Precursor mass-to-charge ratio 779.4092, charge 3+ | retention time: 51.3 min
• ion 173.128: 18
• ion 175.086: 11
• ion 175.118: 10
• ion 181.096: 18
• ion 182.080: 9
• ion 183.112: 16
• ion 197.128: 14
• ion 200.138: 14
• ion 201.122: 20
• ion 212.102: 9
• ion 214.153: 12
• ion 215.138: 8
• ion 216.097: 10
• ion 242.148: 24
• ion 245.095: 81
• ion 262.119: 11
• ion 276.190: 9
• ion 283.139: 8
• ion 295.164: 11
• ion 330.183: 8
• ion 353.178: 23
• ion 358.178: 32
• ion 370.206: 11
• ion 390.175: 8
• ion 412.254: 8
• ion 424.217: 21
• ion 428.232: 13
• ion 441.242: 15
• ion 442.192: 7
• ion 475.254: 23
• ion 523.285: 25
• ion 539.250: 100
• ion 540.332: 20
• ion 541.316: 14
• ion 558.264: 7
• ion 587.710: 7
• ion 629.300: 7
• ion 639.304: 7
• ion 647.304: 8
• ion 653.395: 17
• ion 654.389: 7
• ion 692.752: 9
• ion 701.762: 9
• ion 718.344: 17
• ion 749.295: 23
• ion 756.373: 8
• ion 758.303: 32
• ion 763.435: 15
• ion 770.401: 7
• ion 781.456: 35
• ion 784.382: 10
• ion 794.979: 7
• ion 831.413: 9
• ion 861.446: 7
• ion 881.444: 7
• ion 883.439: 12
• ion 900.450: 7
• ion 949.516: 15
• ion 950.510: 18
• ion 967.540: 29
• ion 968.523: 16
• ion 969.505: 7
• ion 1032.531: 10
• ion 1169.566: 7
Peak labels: y(1) = 182.080 | y(2) = 295.164 | y(4) = 539.250 | b(2) = 242.148 | b(3) = 370.206 | b(4) = 441.242 | b(6) = 653.395 | b(7) = 781.456 | y(4)-CH4SO = 475.254 | b(3)-NH3 = 353.178 | b(4)-NH3 = 424.217 | b(5)-NH3 = 523.285 | b(7)-H2O = 763.435 | b(8)-H2O = 949.516 | b(8)-NH3 = 950.510 | a(2) = 214.153 | PM(+15.99)L internal = 358.178 | QFN internal = 390.175 | LQAV internal = 412.254
Best candidate: QLQAVLQWIAASQFNVPM(+15.99)LY
Chance of being right: 0.99
Other contenders: none
Modifications: oxidation on M18
Molecular formula: C109H166N26O29S
Precursor mass error: +1.0 ppm
Share of listed intensity explained: 41%
Bonds covered: 8 of 19
From protein: A-kinase anchor protein 4 (AKAP4, A0A8U0MUB6)
Location: 766-785
Precursor neutral mass: 2335.206 Da
Residues the ladder does not order: Q1-L2, V5-L6, W8-V16, P17-M18

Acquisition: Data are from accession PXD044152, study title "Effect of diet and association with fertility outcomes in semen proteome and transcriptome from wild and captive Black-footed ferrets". Derived from Mustela nigripes. The sample: material: semen (pooled by diet group); method: C18 nanoLC 60 min, Orbitrap Exploris 480, data-dependent acquisition. Proteolysis: trypsin.